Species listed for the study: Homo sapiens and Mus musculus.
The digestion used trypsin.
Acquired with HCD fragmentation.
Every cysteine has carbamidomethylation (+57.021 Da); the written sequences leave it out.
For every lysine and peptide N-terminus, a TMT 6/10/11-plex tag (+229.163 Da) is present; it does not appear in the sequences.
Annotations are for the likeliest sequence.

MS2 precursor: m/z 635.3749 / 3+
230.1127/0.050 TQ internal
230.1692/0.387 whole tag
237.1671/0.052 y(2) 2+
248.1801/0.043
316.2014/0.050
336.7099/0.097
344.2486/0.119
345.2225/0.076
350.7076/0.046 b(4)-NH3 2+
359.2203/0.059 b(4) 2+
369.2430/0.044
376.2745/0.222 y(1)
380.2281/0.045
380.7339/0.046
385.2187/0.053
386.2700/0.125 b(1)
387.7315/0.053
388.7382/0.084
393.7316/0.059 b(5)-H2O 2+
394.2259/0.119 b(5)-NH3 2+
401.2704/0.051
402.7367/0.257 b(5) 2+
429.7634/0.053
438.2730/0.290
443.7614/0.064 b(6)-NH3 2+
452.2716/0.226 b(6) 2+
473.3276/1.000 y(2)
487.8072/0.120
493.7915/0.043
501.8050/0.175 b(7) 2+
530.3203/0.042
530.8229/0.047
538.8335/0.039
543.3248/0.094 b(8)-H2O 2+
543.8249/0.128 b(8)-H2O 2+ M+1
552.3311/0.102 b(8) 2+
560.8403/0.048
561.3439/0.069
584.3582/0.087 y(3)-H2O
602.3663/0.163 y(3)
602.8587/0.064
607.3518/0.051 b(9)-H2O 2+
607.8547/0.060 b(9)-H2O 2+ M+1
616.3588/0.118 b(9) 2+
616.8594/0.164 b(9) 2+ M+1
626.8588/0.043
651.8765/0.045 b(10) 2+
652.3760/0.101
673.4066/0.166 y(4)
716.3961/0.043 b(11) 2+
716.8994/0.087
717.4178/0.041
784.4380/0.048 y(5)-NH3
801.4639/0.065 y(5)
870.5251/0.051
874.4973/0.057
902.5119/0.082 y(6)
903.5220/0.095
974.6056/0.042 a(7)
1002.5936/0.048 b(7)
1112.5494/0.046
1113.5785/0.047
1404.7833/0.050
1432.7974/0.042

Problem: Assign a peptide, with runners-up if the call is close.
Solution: RPPHSVVTQAEPK - 0.99

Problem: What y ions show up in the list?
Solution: y1, y2, y3, y4, y5 and y6.

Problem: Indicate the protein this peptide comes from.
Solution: Cytoskeleton-associated protein 2 (Ckap2, Q3V1H1, Mus musculus), residues 373 to 385.